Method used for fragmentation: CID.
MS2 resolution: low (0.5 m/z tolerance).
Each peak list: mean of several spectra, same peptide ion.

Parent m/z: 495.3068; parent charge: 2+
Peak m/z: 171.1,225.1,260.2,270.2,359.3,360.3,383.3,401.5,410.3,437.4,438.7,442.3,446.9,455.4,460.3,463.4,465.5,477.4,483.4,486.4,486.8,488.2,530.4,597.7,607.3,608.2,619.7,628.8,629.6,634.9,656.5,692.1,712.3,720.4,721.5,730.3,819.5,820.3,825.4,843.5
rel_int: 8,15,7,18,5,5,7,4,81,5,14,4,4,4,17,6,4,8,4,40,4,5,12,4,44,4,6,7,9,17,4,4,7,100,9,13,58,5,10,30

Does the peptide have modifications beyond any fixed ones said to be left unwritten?
Yes; oxidation on M5.

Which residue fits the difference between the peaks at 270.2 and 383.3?
The spacing of 113.1 matches leucine or isoleucine (L/I), whose residue mass is 113.1.

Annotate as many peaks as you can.
y2 (260.2); y3 (359.3); y4 (460.3); y5 (607.3); y6 (720.4); y7 (819.5); y7²⁺ (410.3); b2 (171.1); b3 (270.2); b4 (383.3); b5 (530.4); b7 (730.3); b8 (843.5); y4-H2O (442.3); b8-H2O (825.4); precursor-H2O²⁺ (486.4); y5 13C (608.2); y6 13C (721.5)

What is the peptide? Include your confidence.
GLVIM[Oxidation]TVLK (0.99)

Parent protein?
SH3 domain-containing protein PJ696.02 (SPAPJ696.02, Q9URW6), residues 48 to 56.

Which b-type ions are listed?
b2, b3, b4, b5, b7 and b8.

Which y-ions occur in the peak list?
y2, y3, y4, y5, y6 and y7.